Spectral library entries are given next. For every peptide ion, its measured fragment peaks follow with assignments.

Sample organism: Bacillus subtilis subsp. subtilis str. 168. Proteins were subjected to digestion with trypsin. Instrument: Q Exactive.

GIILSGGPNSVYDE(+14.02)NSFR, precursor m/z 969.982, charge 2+
[120.0814 2] = F immonium
[136.0757 3] = Y immonium
[143.1180 24] = a2
[171.1128 33] = b2
[175.1189 14] = y1
[184.1084 2] = internal PN-CO
[199.1806 11] = internal II-CO
[201.1233 8] = internal LS
[212.1032 7] = internal PN
[213.1233 4]
[227.1760 10] = internal II
[239.1760 15]
[240.1338 3] = internal LSG-H2O
[258.1443 11] = internal LSG
[281.1248 3] = internal PNS-H2O
[284.1971 100] = b3
[296.1974 3] = internal ILS-H2O
[297.1566 10]
[299.1358 3] = internal PNS
[314.2067 5] = internal ILS
[315.1660 6] = internal LSGG
[322.1876 4] = y2
[326.2068 4]
[343.2351 6]
[353.2202 2]
[354.1785 4]
[369.2897 3]
[371.2296 9] = internal ILSG
[372.1883 5]
[397.2829 5] = b4
[400.2555 2]
[409.2192 8] = y3
[410.2346 7]
[428.2512 2]
[456.3185 3] = a5
[457.2741 3]
[467.2594 6]
[484.3114 4] = b5
[485.2709 5]
[523.2610 8] = y4
[541.3368 2] = b6
[598.3593 2] = b7
[666.3215 29] = y5
[781.3444 22] = y6
[944.4104 60] = y7
[1043.4712 19] = y8
[1121.5957 2]
[1130.5211 15] = y9
[1131.5038 6]
[1244.5483 3] = y10
[1324.6074 2]
[1341.6082 50] = y11
[1343.6023 5]
[1398.6307 34] = y12
[1400.6229 4]
[1438.6243 3] = y13-NH3
[1455.6499 54] = y13
[1457.6302 7]
[1524.6632 2] = y14-H2O
[1525.6550 4] = y14-NH3
[1542.6826 66] = y14
[1544.6617 11]
[1655.7701 9] = y15
[1656.7389 6]
Probability: 90%